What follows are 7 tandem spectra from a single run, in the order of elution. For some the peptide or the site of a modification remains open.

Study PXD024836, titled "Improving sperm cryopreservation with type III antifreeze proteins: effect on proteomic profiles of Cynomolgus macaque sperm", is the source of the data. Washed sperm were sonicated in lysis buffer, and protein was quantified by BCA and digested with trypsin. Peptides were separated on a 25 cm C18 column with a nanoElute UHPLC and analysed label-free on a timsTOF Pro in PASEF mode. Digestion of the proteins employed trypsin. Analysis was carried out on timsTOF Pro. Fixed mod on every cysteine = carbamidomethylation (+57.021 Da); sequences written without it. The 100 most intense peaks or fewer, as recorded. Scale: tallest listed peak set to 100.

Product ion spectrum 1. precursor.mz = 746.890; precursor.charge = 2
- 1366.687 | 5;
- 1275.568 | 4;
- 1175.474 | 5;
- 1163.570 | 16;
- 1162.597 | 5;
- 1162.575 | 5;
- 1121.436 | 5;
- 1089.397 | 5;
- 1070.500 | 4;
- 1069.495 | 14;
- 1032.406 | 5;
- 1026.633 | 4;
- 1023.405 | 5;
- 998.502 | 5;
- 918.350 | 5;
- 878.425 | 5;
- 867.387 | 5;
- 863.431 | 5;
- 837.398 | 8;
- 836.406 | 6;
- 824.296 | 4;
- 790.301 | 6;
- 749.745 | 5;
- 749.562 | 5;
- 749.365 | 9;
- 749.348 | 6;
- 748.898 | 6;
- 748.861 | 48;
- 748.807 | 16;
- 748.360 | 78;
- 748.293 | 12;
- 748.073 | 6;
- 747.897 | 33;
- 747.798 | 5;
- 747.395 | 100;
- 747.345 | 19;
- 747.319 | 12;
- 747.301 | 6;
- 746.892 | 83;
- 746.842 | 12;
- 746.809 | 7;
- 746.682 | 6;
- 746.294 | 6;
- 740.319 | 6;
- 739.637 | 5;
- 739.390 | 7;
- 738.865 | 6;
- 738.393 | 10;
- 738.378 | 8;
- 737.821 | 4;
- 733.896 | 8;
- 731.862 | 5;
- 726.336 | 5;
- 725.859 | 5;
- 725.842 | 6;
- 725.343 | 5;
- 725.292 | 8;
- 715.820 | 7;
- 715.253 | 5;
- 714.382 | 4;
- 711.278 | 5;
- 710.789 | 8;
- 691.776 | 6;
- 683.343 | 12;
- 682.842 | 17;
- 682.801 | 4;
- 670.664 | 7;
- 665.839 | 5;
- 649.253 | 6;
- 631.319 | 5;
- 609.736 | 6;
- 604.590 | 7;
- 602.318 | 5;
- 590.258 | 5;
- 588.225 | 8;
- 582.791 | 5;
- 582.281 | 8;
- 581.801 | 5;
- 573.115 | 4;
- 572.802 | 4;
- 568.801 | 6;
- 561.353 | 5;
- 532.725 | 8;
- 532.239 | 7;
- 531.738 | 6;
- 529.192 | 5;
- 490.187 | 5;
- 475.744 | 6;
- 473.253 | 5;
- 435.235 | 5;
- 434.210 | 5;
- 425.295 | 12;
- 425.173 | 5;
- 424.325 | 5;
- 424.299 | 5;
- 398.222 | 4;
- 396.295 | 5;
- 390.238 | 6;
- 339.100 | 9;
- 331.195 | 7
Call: unknown

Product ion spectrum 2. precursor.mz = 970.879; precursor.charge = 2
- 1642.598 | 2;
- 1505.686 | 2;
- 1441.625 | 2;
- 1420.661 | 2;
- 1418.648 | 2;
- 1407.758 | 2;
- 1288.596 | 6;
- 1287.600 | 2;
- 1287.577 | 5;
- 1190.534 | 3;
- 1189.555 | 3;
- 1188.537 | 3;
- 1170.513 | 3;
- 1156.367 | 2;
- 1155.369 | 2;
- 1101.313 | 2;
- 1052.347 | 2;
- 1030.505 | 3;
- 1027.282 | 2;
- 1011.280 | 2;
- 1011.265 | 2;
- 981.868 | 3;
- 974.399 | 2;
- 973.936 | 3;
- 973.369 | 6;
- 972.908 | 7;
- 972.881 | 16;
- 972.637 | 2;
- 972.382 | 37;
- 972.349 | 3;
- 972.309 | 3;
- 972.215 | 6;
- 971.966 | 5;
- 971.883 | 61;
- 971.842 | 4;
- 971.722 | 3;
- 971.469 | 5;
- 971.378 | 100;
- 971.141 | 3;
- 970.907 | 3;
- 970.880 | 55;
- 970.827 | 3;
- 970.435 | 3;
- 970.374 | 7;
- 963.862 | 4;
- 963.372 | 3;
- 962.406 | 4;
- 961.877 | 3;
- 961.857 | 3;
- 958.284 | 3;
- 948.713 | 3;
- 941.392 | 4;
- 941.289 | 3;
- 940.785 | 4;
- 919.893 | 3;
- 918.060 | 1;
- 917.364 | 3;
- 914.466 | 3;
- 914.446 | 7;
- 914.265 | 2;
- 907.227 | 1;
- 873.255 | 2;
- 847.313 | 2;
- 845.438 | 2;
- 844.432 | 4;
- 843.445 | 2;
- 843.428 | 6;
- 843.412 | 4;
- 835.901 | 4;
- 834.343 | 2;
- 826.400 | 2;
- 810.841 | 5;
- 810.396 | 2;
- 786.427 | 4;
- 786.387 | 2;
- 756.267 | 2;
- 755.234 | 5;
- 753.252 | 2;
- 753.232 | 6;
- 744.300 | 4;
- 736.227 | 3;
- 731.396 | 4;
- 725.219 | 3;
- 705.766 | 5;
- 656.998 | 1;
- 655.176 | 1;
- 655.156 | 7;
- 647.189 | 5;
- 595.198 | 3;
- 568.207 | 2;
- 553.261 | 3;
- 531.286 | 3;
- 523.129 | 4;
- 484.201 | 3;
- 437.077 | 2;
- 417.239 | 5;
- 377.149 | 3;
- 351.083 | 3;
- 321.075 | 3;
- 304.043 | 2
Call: CCN[Deamidated]SMVCNAGGPTNLER
ID confidence: firm
Peak labels:
  417.239 y3
  531.286 y4
  843.428 y8
  914.466 y9
  1188.537 y11
  1287.600 y12
  1418.648 y13
  1505.686 y14
  523.129 b4
  753.232 b6
  1155.369 b10
  826.400 y8-NH3
  1170.513 y11-H2O
  961.877 precursor-H2O²⁺
  844.432 y8+i
  845.438 y8+2i
  1156.367 b10+i

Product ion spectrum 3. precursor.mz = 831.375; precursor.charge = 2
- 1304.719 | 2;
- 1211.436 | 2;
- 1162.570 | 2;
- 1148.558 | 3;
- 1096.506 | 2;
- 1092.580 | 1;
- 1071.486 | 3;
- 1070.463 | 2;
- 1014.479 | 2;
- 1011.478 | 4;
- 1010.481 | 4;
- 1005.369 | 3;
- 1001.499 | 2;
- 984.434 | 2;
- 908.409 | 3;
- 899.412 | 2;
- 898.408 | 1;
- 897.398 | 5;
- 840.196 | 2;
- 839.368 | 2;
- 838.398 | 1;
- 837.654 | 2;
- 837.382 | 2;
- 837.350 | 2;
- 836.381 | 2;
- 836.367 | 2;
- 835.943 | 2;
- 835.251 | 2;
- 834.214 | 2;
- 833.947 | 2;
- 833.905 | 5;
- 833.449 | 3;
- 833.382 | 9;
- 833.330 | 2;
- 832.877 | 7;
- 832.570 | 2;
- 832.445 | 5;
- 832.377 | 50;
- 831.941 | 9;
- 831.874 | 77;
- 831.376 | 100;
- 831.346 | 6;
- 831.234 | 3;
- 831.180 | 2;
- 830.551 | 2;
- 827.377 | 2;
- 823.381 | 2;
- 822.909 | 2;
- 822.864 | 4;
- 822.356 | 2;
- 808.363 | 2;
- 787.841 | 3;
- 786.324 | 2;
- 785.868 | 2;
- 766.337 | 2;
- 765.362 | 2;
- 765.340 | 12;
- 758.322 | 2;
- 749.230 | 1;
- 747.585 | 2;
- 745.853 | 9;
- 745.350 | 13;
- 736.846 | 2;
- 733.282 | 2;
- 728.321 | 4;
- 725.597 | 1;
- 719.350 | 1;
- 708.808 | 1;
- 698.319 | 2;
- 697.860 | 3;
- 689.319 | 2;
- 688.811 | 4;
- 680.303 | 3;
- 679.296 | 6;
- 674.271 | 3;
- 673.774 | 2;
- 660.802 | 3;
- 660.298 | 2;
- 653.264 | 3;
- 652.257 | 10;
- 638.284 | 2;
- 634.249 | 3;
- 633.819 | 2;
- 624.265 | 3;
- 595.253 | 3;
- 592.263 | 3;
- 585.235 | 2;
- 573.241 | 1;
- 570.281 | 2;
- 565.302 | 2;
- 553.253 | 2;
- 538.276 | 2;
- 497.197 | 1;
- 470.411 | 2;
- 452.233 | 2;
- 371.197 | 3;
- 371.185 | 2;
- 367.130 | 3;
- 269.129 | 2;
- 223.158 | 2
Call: GDLGGDHLAFSCDVAK
ID confidence: firm
Peak labels:
  592.263 y5
  679.296 y6
  897.398 y8
  1010.481 y9
  660.298 y12²⁺
  688.811 y13²⁺
  745.350 y14²⁺
  652.257 b7
  765.340 b8
  836.381 b9
  1070.463 b11
  758.322 b15²⁺
  808.363 y7-H2O
  736.846 y14-NH3²⁺
  497.197 b6-H2O
  634.249 b7-H2O
  624.265 a7
  822.356 precursor-H2O²⁺
  822.864 precursor-NH3²⁺
  831.376 precursor²⁺
  367.130 int(GGDH)
  653.264 b7+i
  680.303 y6+i
  745.853 y14²⁺+i
  766.337 b8+i
  831.874 precursor²⁺+i
  832.377 precursor²⁺+2i
  832.877 precursor²⁺+3i
  837.382 b9+i
  898.408 y8+i
  899.412 y8+2i
  1011.478 y9+i

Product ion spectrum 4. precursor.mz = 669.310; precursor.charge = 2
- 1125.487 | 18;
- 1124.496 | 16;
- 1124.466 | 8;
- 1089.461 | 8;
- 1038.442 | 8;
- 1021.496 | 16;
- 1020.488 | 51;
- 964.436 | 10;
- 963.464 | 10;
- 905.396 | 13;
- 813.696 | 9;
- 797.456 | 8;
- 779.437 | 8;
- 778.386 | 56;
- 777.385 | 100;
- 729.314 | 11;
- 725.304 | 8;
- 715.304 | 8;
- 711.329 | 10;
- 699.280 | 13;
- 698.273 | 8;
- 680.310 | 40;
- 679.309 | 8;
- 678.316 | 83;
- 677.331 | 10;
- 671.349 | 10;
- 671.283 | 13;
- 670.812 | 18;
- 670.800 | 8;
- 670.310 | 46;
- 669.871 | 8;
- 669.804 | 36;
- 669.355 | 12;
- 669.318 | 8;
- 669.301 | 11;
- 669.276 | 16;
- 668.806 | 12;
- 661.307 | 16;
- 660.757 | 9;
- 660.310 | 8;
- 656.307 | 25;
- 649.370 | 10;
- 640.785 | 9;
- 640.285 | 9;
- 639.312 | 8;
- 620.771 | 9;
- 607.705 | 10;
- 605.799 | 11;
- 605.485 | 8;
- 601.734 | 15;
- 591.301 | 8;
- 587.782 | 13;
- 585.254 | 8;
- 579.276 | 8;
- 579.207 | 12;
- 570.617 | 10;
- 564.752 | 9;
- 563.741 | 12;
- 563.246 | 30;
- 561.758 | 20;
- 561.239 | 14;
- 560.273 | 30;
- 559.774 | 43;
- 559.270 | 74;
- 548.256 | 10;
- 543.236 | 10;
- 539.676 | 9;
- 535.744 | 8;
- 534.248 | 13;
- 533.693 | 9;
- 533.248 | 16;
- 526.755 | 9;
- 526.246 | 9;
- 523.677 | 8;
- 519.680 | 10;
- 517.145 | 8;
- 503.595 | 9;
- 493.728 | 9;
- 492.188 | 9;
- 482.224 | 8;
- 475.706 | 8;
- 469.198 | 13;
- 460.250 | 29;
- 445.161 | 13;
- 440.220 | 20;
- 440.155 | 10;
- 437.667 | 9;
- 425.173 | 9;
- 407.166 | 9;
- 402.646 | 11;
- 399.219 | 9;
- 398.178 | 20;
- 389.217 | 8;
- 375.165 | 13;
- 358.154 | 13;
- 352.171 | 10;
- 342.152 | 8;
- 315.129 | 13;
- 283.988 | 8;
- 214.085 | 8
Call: YGPGWVSMANAGK
ID confidence: firm
Peak labels:
  389.217 y4
  460.250 y5
  591.301 y6
  678.316 y7
  777.385 y8
  963.464 y9
  1020.488 y10
  559.270 y11²⁺
  587.782 y12²⁺
  375.165 b4
  561.239 b5
  660.310 b6
  661.307 y7-NH3
  579.276 y12-NH3²⁺
  543.236 b5-H2O
  533.248 a5
  669.318 precursor²⁺
  398.178 int(GPGW)
  559.774 y11²⁺+i
  560.273 y11²⁺+2i
  778.386 y8+i
  1021.496 y10+i

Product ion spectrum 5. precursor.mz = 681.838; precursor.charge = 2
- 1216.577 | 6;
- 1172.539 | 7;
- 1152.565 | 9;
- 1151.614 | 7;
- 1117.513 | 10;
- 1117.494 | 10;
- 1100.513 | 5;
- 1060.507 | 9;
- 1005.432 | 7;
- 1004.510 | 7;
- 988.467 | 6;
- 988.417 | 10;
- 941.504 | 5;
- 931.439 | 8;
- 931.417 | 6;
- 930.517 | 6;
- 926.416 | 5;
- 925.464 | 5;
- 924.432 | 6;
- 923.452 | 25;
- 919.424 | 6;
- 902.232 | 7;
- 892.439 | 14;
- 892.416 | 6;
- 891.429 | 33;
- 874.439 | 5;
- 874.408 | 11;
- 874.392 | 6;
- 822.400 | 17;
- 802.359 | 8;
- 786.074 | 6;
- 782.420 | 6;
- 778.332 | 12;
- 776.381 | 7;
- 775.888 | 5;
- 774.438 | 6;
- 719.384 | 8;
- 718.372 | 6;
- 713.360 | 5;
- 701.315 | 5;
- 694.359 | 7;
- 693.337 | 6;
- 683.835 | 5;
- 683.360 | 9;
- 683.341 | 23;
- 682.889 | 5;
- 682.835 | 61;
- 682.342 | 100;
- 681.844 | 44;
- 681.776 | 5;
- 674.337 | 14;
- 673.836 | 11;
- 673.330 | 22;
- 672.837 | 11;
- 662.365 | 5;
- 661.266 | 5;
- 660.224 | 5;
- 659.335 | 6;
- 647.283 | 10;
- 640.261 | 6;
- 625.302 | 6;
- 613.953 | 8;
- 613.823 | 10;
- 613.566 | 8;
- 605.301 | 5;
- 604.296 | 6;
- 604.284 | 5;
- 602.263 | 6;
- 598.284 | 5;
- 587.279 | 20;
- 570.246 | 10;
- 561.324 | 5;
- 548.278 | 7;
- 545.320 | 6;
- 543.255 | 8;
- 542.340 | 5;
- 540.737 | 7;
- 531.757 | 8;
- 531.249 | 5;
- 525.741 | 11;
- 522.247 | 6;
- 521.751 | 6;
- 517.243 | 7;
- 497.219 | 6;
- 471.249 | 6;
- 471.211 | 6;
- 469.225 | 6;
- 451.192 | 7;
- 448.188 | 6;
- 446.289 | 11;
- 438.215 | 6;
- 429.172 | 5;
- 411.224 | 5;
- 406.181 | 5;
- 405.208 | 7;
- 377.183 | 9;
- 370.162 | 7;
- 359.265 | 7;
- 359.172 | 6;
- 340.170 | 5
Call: QT[Dehydrated]FIDNTDSIVK
ID confidence: good
Peak labels:
  359.265 y3
  446.289 y4
  561.324 y5
  662.365 y6
  891.429 y8
  1004.510 y9
  1151.614 y10
  359.172 b3
  587.279 b5
  701.315 b6
  802.359 b7
  1117.513 b10
  1216.577 b11
  874.408 y8-NH3
  570.246 b5-NH3
  672.837 precursor-H2O²⁺
  673.330 precursor-NH3²⁺
  681.844 precursor²⁺
  673.836 precursor-NH3²⁺+i
  674.337 precursor-NH3²⁺+2i
  892.439 y8+i

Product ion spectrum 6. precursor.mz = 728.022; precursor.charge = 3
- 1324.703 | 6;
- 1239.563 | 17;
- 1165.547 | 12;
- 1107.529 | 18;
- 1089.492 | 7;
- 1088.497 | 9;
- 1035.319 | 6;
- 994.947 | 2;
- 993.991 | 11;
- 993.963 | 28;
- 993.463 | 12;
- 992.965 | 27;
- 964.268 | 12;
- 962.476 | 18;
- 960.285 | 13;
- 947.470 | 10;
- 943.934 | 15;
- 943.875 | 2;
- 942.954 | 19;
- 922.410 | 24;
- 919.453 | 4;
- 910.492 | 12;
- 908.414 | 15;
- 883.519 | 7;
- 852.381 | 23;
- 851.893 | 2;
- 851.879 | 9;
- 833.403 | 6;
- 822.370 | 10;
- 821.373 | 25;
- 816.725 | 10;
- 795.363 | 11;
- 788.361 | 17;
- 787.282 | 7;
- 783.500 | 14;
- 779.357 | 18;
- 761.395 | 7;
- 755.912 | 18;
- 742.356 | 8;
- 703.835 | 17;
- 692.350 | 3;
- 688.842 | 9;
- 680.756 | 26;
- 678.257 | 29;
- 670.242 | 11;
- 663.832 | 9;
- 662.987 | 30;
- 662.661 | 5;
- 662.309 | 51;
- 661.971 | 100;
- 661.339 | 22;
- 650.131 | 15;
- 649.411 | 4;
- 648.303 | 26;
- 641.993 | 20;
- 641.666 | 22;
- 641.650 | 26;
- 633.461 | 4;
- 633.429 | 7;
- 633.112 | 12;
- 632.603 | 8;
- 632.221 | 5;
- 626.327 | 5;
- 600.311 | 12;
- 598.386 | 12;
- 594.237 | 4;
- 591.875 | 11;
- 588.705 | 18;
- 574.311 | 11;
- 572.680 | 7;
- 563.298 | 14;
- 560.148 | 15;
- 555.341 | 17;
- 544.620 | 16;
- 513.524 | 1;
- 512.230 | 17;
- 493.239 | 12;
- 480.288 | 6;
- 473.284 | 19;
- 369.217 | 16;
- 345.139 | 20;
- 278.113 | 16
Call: VVPALDDLNSHVTCSVYHR
ID confidence: good
Peak labels:
  574.311 y4
  661.339 y5
  821.373 y6
  922.410 y7
  851.879 y14²⁺
  908.414 y15²⁺
  943.934 y16²⁺
  692.350 b7-H2O
  822.370 y6+i

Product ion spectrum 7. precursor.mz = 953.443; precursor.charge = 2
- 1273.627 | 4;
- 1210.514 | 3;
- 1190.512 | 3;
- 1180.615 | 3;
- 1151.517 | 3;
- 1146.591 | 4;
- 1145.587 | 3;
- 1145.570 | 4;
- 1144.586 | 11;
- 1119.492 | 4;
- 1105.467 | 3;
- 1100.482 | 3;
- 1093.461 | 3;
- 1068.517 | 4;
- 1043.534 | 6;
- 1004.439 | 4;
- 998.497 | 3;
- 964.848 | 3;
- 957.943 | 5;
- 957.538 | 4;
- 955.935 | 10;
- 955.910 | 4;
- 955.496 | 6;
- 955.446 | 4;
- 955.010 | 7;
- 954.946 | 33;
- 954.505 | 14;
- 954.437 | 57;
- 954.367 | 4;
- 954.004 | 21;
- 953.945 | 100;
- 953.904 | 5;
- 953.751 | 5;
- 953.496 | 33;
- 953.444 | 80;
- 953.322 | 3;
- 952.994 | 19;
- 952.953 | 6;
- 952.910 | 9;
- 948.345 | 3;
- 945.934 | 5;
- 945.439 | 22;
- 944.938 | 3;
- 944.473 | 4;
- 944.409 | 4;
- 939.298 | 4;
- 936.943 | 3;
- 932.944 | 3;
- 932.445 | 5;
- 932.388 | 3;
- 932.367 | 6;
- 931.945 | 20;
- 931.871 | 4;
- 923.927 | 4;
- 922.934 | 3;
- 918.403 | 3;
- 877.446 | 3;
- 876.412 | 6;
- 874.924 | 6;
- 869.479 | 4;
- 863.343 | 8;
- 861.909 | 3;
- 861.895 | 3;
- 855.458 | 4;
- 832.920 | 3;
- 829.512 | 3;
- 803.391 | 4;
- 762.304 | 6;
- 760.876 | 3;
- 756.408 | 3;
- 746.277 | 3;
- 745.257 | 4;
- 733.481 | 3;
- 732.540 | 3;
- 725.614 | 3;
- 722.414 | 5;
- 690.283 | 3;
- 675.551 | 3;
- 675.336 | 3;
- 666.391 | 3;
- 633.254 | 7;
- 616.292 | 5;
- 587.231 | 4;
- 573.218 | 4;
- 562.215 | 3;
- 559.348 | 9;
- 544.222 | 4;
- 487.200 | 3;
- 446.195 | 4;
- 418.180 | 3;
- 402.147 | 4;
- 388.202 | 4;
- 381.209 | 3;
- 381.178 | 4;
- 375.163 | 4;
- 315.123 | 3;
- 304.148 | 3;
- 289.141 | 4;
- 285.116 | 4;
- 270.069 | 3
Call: MK[Carbamyl]DSGAETSSFYSALLR
ID confidence: speculative
Runners-up: [Carbamyl]-MKDSGAETSSFYSALLR, speculative
Peak labels, assuming the first:
  559.348 y5
  722.414 y6
  869.479 y7
  1043.534 y9
  1144.586 y10
  1273.627 y11
  418.180 b3
  562.215 b5
  633.254 b6
  762.304 b7
  863.343 b8
  487.200 b4-H2O
  544.222 b5-H2O
  932.388 b9-H2O
  944.938 precursor-NH3²⁺
  953.444 precursor²⁺
  1145.587 y10+i
  1146.591 y10+2i